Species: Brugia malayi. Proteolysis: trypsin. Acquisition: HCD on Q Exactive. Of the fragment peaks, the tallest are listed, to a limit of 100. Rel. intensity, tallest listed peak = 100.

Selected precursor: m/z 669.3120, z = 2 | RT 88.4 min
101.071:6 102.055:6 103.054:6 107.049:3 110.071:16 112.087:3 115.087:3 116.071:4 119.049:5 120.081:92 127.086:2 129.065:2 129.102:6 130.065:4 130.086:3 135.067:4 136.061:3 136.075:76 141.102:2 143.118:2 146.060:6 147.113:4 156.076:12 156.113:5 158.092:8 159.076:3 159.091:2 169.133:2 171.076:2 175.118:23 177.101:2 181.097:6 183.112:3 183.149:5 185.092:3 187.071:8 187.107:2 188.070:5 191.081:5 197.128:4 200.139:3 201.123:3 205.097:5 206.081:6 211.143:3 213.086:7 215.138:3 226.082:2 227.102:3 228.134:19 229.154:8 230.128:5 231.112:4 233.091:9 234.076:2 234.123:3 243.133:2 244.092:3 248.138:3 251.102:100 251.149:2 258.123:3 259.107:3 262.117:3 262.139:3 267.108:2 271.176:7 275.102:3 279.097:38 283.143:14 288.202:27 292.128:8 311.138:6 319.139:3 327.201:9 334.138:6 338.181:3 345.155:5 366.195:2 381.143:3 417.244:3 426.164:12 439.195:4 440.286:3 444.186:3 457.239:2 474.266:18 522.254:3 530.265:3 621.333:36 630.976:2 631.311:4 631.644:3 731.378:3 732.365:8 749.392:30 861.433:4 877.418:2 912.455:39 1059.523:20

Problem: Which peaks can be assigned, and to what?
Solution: 101.071 [Q immonium], 102.055 [E immonium], 112.087 [R-NH3 immonium], 120.081 [F immonium], 136.075 [Y immonium], 158.092 [y1-NH3], 159.076 [internal GE-CO], 175.118 [y1], 177.101 [internal FG-CO], 187.071 [internal GE], 205.097 [internal FG], 215.138 [internal EI-CO], 243.133 [internal EI], 251.102 [a2], 271.176 [y2-NH3], 279.097 [b2], 283.143 [internal YF-CO], 288.202 [y2], 292.128 [internal YQ], 311.138 [internal YF], 334.138 [internal FGE], 366.195 [y6-H2O(2+)], 417.244 [y3], 426.164 [b3], 439.195 [internal FYQ], 457.239 [y4-NH3], 474.266 [y4], 530.265 [y8(2+)], 621.333 [y5], 731.378 [y6-H2O], 732.365 [y6-NH3], 749.392 [y6], 912.455 [y7], 1059.523 [y8]

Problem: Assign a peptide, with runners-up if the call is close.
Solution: DYFYQFGEIR (99%)

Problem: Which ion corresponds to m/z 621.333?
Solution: For m/z 621.333, the assignment is y5: the last 5 residues (FGEIR), charge 1+.

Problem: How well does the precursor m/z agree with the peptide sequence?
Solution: The error is +0.5 ppm relative to the theoretical m/z of 669.3117.